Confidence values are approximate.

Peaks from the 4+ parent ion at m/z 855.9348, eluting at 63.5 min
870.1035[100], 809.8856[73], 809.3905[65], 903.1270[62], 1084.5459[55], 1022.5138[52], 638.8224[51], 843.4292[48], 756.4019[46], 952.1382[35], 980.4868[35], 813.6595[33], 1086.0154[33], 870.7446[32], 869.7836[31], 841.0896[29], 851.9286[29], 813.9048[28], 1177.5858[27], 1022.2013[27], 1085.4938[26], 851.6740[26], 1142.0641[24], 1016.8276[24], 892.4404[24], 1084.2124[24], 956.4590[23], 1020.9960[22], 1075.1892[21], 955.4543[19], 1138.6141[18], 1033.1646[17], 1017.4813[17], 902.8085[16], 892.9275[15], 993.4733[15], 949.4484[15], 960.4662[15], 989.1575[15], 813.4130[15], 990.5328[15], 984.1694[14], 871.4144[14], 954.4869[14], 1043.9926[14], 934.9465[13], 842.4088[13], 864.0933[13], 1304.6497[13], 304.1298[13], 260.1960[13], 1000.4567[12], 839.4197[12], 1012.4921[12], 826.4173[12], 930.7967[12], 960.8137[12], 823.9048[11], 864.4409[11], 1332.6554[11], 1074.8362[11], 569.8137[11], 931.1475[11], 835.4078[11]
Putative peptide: GLWNAQRQLALEEQHEREGSGDEETLALLK (probable)
Modified residues: none; Chemical formula: C146H234N44O51; Precursor mass error: +0.9 ppm; Backbone bonds with an ion: 14 of 29
Assignments:
ion	m/z
y(2)	260.1960
y(15) 2+	823.9048
y(16) 2+	892.4404
y(17) 2+	956.4590
y(18) 2+	1020.9960
y(20) 2+	1142.0641
y(21) 2+	1177.5858
y(26) 3+	984.1694
y(27) 3+	1022.2013
y(28) 3+	1084.2124
y(28) 4+	813.4130
b(7)	826.4173
b(8)	954.4869
b(10)	1138.6141
b(10) 2+	569.8137
b(25) 3+	955.4543
b(27) 3+	1016.8276
y(18)-NH3 2+	1012.4921
b(7)-NH3	809.3905
precursor-NH3 4+	851.6740
y(28) 4+ isotope	813.6595
y(28) 4+ 2nd isotope	813.9048
precursor-NH3 4+ isotope	851.9286
y(28) 3+ isotope	1084.5459

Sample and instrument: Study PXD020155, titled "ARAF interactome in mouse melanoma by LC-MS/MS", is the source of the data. Sample: Mus musculus. Sample conditions: strain: NRAS-mutated mouse melanoma cells; material: cultured melanoma cells; medium: HAM F-12 with 10% fetal bovine serum; extract: anti-ARAF immunoprecipitation, on-bead tryptic digest. Protease for the digest: trypsin. Instrument: Q Exactive HF-X (fragmentation by HCD).